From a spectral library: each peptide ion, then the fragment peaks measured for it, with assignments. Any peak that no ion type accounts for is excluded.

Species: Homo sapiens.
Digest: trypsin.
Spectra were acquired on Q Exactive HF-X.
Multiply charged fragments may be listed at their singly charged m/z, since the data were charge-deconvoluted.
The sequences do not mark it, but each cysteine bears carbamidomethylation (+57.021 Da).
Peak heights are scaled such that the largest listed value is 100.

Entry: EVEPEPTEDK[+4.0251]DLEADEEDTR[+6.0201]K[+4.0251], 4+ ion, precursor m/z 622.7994
  mass_to_charge=201.124; intensity=17; ion=a2
  mass_to_charge=209.092; intensity=3; ion=internal EP-H2O
  mass_to_charge=211.108; intensity=7; ion=b2-H2O
  mass_to_charge=227.103; intensity=15; ion=internal EP
  mass_to_charge=229.119; intensity=6; ion=b2
  mass_to_charge=310.140; intensity=2; ion=internal EPT-H2O
  mass_to_charge=328.149; intensity=1; ion=internal EPT
  mass_to_charge=340.149; intensity=1; ion=b3-H2O
  mass_to_charge=358.162; intensity=1; ion=b3
  mass_to_charge=394.216; intensity=3; ion=y6^2
  mass_to_charge=414.308; intensity=9; ion=y3
  mass_to_charge=451.728; intensity=2; ion=y7^2
  mass_to_charge=529.336; intensity=3; ion=y4
  mass_to_charge=575.300; intensity=2; ion=internal PTEDK[+4.0251]
  mass_to_charge=603.295; intensity=1; ion=y15^3
  mass_to_charge=658.381; intensity=5; ion=y5
  mass_to_charge=690.331; intensity=2; ion=internal PTEDK[+4.0251]D
  mass_to_charge=769.409; intensity=4; ion=y6-H2O
  mass_to_charge=787.425; intensity=9; ion=y6
  mass_to_charge=789.410; intensity=2; ion=y13^2
  mass_to_charge=884.435; intensity=1; ion=y7-H2O
  mass_to_charge=902.448; intensity=10; ion=y7
  mass_to_charge=904.450; intensity=7; ion=y15^2
  mass_to_charge=943.950; intensity=3; ion=y16-H2O^2
  mass_to_charge=955.473; intensity=3; ion=y8-H2O
  mass_to_charge=973.484; intensity=15; ion=y8
  mass_to_charge=1102.527; intensity=8; ion=y9
  mass_to_charge=1140.524; intensity=1; ion=b10-H2O
  mass_to_charge=1215.606; intensity=2; ion=y10
  mass_to_charge=1330.639; intensity=7; ion=y11
  mass_to_charge=1462.765; intensity=3; ion=y12
  mass_to_charge=1706.844; intensity=6; ion=y14
  mass_to_charge=1886.928; intensity=4; ion=y16-H2O
  mass_to_charge=1904.925; intensity=100; ion=y16
  mass_to_charge=2131.025; intensity=13; ion=y18
  mass_to_charge=2242.060; intensity=8; ion=y19-H2O
Match confidence: firm, 99%